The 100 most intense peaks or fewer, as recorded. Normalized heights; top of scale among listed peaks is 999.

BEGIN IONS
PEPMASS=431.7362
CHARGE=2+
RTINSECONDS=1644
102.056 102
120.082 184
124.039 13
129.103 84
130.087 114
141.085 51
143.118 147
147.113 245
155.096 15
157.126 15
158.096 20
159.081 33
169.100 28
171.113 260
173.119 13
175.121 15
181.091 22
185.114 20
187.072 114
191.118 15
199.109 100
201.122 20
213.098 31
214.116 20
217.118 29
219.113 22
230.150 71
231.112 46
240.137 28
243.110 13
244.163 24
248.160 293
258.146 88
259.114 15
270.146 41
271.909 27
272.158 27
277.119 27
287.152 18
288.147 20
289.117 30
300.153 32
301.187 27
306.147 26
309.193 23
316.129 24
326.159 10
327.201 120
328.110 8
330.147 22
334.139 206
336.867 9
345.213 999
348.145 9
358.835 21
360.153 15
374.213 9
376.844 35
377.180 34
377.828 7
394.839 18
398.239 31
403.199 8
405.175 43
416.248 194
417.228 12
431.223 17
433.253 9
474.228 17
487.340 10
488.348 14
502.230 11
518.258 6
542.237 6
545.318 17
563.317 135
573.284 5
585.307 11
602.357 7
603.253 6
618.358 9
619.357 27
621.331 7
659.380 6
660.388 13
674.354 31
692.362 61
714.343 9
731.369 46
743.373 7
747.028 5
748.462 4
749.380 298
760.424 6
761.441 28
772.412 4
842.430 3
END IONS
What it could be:
#1 LGEFAPTK	99%
Mods: none
Chemical formula: C40H63N9O12
Calculated monoisotopic mass: 861.4596 Da
Precursor mass error: -2.1 ppm
Bonds covered: 7 of 7
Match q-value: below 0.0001
From protein: Small ribosomal subunit protein uS19 (rpsS, P66482)
Position in protein: 71-78
Neutral mass: 861.458 Da
Annotated peaks:
  102.056 Imm-E
  120.082 Imm-F
  129.103 y1-H2O
  130.087 y1-NH3
  143.118 a2
  147.113 y1
  171.113 b2
  187.072 internal GE
  191.118 internal FA-CO
  199.109 internal PT
  219.113 internal FA
  230.150 y2-H2O
  248.160 y2
  270.146 internal APT
  272.158 a3
  277.119 internal EF
  300.153 b3
  316.129 internal GEF-H2O
  327.201 y3-H2O
  334.139 internal GEF
  345.213 y3
  398.239 y4-H2O
  405.175 internal GEFA
  416.248 y4
  518.258 b5
  563.317 y5
  674.354 y6-H2O
  692.362 y6
  731.369 y7-H2O
  749.380 y7

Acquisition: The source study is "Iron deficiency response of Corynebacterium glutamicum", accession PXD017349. Sampled organism(s): Corynebacterium glutamicum ATCC 13032. Sample conditions: strain: ATCC 13032; genotype: wild type; material: cells; medium: glucose minimal medium; time: late exponential phase; treatment: regular iron; dose: 36 µM iron. For digestion, trypsin was used. The instrument was TripleTOF 6600.